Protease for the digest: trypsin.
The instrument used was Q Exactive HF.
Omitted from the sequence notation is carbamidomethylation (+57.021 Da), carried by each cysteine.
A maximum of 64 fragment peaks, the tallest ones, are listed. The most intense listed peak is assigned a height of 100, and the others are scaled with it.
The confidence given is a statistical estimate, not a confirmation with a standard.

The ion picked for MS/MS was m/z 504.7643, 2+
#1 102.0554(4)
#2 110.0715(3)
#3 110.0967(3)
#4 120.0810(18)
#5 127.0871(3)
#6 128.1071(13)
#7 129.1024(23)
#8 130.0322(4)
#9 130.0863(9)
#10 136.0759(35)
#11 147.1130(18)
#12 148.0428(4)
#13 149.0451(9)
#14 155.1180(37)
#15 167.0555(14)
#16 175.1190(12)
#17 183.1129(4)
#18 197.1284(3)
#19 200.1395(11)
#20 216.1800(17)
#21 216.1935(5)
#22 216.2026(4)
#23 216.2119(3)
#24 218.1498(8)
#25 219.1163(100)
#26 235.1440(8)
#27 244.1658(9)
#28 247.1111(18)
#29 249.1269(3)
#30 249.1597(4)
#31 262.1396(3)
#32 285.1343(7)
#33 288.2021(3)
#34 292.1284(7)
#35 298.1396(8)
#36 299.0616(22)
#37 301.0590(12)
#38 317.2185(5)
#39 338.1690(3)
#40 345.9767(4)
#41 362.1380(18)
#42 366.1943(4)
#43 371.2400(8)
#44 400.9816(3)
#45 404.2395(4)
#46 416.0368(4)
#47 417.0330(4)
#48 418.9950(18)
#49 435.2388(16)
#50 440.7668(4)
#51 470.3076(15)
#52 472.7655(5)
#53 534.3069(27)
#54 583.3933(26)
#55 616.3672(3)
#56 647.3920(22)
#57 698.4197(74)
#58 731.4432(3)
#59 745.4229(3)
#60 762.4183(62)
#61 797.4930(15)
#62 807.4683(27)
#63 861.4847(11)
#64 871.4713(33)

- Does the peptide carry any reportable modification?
  Yes, specifically oxidation on M1 and oxidation on M6.

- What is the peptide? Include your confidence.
  M[Oxidation]VDLVM[Oxidation]IR
Estimated probability: 0.99
Could also be: none found

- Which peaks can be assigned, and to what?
  y1 175.12 | y2 288.20 | y3 435.24 | y4 534.31 | y5 647.39 | y6 762.42 | y7 861.48 | b2 247.11 | b3 362.14 | y3-CH4SO 371.24 | y4-CH4SO 470.31 | y5-CH4SO 583.39 | y6-CH4SO 698.42 | y7-CH4SO 797.49 | b2-CH4SO 183.11 | b3-CH4SO 298.14 | a2 219.12 | precursor-CH4SO++ 472.77

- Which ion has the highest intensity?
  The annotation at m/z 219.1163 is a2, which stands for the first 2 residues (MV), charge 1+, minus CO.

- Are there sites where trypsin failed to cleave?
  It has none.